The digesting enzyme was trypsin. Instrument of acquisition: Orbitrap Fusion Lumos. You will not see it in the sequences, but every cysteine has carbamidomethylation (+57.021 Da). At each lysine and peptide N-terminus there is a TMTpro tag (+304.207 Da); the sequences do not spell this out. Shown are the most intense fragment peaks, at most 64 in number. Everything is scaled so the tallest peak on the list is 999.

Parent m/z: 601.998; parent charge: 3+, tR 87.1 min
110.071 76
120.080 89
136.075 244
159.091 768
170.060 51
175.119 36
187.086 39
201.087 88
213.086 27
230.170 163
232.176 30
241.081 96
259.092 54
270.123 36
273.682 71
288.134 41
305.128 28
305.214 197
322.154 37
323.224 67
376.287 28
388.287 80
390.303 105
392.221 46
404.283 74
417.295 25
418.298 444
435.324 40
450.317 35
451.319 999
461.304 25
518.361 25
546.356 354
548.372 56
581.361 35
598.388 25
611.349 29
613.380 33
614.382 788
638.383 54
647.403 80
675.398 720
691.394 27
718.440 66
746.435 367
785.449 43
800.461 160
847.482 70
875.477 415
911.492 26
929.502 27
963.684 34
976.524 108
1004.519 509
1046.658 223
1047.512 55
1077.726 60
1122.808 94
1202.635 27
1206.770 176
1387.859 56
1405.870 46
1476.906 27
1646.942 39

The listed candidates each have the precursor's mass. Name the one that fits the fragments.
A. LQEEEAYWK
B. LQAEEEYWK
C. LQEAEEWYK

Answer C: LQEAEEWYK. Ion types: b and y; matched: 6 for A, 8 for B and 10 for C.

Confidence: very strong
Marked peaks: imm(Y) at 136.075 | imm(W) at 159.091 | int EA at 201.087 | int EE-H2O at 241.081 | int EE at 259.092 | whole tag at 305.214 | a1 at 390.303 | y3-NH3^2+ at 392.221 | b1 at 418.298 | y1 at 451.319 | a2 at 518.361 | b2 at 546.356 | y2 at 614.382 | a3 at 647.403 | b3 at 675.398 | a4 at 718.440 | b4 at 746.435 | y3 at 800.461 | a5 at 847.482 | b5 at 875.477 | y4-H2O at 911.492 | y4 at 929.502 | a6 at 976.524 | b6 at 1004.519